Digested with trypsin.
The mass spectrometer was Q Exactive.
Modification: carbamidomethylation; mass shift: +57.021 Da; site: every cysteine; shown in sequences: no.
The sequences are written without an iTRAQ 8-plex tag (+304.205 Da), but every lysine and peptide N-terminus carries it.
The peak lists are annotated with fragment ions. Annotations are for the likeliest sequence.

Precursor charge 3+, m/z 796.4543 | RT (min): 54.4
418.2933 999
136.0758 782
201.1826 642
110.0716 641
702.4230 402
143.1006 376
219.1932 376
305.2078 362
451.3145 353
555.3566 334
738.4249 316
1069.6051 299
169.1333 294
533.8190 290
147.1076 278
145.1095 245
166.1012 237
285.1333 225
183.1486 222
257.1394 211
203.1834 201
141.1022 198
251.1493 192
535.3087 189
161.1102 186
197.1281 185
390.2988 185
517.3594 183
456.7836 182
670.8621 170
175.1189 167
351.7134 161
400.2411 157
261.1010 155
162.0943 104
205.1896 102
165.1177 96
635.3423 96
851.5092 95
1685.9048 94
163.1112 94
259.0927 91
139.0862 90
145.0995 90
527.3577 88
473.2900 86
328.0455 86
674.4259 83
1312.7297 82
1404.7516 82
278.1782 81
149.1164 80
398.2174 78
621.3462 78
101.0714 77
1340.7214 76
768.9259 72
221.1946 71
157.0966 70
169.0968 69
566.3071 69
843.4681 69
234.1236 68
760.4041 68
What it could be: unidentified